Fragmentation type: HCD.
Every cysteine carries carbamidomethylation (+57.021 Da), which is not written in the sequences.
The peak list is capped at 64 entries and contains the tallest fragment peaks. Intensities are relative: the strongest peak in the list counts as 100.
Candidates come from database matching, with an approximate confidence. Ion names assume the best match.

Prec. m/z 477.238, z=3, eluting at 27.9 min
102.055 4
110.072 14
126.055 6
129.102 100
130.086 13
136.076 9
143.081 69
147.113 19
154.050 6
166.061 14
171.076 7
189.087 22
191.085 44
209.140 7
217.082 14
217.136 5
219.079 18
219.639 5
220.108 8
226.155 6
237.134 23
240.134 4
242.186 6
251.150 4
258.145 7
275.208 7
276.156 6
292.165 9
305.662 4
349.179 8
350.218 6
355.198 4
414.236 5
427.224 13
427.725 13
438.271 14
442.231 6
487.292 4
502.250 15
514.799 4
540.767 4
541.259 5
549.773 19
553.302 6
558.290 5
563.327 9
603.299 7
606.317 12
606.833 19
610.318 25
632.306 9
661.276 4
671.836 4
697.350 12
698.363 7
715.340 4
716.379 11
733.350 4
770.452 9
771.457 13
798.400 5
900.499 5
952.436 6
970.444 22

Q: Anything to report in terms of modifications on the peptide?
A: Negative.

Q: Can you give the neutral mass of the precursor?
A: Mass (neutral) 1428.692 Da, computed as (m/z − 1.00728) × 3.

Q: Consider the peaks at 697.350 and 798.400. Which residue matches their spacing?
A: Observed difference: 101.050. Matching residue: threonine (T). Residue mass: 101.048.

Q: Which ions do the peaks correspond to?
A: 129.10 = y1-H2O | 130.09 = y1-NH3 | 136.08 = imm. Y | 147.11 = y1 | 191.09 = a2 | 219.08 = b2 | 219.64 = y3(2+) | 275.21 = y2 | 305.66 = y5(2+) | 349.18 = y6(2+) | 414.24 = internal-IKGD | 438.27 = y3 | 540.77 = y10-H2O(2+) | 541.26 = y10-NH3(2+) | 549.77 = y10(2+) | 553.30 = y4 | 606.32 = y11(2+) | 610.32 = y5 | 632.31 = b6 | 671.84 = y12(2+) | 697.35 = y6 | 715.34 = b7-H2O | 733.35 = b7 | 798.40 = y7 | 952.44 = y9-H2O | 970.44 = y9

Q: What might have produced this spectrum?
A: SMIKGDTSGDYKK
Confidence: 0.99
Other possibilities: none

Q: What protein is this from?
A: Annexin A5 (ANXA5, P08758), residues 298 to 310.